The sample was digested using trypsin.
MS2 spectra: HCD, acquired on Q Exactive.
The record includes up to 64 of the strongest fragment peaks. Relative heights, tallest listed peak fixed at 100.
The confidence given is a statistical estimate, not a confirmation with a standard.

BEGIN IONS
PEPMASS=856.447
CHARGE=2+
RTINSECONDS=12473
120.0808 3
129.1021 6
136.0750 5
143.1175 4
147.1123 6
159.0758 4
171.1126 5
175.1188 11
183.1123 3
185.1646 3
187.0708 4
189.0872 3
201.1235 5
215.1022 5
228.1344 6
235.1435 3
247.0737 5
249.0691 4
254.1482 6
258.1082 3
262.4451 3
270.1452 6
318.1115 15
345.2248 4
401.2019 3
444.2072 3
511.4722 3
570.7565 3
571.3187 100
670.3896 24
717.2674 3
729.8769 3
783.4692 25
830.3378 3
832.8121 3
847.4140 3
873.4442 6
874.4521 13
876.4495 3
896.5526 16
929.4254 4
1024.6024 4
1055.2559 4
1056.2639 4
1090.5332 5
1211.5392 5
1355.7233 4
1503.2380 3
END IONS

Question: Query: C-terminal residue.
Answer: R, that is, arginine.

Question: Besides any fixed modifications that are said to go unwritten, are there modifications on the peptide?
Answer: No, none to report.

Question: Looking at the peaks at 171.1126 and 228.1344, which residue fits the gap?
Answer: The spacing comes out at 57.0218. That corresponds to glycine (G), residue mass 57.0215.

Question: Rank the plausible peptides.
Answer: VAGEDSEQILVPEGIR (99%)

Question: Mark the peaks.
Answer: 571.3187 = y(5), 783.4692 = y(7), 670.3896 = y(6), 896.5526 = y(8), 175.1188 = y(1), 228.1344 = b(3), 171.1126 = b(2), 187.0708 = int GE, 159.0758 = int GE-28, 345.2248 = y(3), 143.1175 = a(2), 1024.6024 = y(9), 1355.7233 = y(12), 929.4254 = b(9), 258.1082 = int EQ